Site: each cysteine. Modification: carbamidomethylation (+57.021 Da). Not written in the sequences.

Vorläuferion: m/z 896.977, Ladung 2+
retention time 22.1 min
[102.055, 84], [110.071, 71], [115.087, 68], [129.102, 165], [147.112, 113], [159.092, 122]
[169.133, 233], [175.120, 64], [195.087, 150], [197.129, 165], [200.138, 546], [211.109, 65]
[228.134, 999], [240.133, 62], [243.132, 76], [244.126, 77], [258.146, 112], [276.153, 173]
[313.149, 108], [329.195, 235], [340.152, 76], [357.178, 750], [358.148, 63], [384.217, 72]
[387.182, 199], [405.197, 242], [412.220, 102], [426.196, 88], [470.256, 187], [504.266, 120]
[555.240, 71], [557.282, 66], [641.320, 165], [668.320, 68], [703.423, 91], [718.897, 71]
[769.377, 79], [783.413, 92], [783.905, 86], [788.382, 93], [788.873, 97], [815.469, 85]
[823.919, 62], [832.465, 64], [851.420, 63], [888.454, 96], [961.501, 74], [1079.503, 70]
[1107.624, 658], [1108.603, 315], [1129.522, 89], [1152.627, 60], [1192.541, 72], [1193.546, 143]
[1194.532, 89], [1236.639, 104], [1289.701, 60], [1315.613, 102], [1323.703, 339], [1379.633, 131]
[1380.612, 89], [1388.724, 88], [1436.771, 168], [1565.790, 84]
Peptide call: NLELSEPIKQHVEEK (99%)
Mods: none
Calculated mass: 1791.9367 Da
Cleavages seen: 11 of 14
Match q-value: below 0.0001
Precursor neutral mass: 1791.939 Da
Annotated peaks:
147.112,y1
276.153,y2
405.197,y3
504.266,y4
641.320,y5
769.377,y6
1107.624,y9
1236.639,y10
1323.703,y11
1436.771,y12
718.897,y12 2+
1565.790,y13
783.413,y13 2+
228.134,b2
357.178,b3
470.256,b4
557.282,b5
1152.627,b10
1289.701,b11
823.919,b14 2+
129.102,y1-H2O
258.146,y2-H2O
387.182,y3-H2O
211.109,b2-NH3
340.152,b3-NH3
668.320,b6-H2O
200.138,a2
888.454,prec-NH3 2+
243.132,internal-LE
703.423,internal-PIKQHV
102.055,imm E
110.071,imm H

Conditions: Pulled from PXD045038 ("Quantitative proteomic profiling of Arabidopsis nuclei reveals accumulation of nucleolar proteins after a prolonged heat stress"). Sample source (organism): Arabidopsis thaliana. Experimental condition: strain: Col-0; material: seedling nuclei; time: 15-day-old seedlings; medium: MS medium with 1% sucrose; extract: nuclear protein extract. Digestion enzyme: trypsin. Spectra from Q Exactive Plus.